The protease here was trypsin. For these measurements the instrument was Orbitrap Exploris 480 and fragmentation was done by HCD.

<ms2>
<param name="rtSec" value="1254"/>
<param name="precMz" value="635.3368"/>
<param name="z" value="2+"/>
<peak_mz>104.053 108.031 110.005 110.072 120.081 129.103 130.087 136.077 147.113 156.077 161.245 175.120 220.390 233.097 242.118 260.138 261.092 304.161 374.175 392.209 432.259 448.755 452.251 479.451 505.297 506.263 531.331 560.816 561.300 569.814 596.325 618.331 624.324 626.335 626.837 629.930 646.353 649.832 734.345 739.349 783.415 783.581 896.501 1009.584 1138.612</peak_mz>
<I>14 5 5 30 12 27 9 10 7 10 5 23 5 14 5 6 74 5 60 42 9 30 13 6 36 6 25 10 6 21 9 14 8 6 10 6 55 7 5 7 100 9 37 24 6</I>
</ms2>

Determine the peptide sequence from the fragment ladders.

The precursor sits at m/z 635.3368 with charge 2+, so the neutral mass is 1268.659 Da.

Take water plus a proton (19.018) as the start and read the y series from the C-terminus:
y1 175.120: +156.102 = R
y2 304.161: +129.041 = E
y3 432.259: +128.098 = K
y4 531.331: +99.072 = V
y5 646.353: +115.022 = D
y6 783.415: +137.062 = H
y7 896.501: +113.086 = L/I
y8 1009.584: +113.083 = L/I
y9 1138.612: +129.028 = E
From the last y ion to the whole peptide (MH+): 131.05 = M

b series, read from the N-terminus, beginning at a proton (1.007):
b2 261.092: +260.085 = a gap that fits E + M (order open)
b3 374.175: +113.083 = L/I
b5 624.324: +250.149 = a gap that fits H + L/I (order open)
b6 739.349: +115.025 = D

The spectrum is assigned to MELLHDVKER, calculated mass 1268.655 Da. Telling L from I takes more than these masses.

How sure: 0.99
Ion assignments:
175.120  y1+
304.161  y2+
432.259  y3+
531.331  y4+
646.353  y5+
783.415  y6+
392.209  y6++
896.501  y7+
448.755  y7++
1009.584  y8+
505.297  y8++
1138.612  y9+
569.814  y9++
261.092  b2+
374.175  b3+
624.324  b5+
739.349  b6+
560.816  y9-H2O++
561.300  y9-NH3++
233.097  a2+
596.325  a5+
626.335  p-H2O++
626.837  p-NH3++
104.053  imm(M)
110.072  imm(H)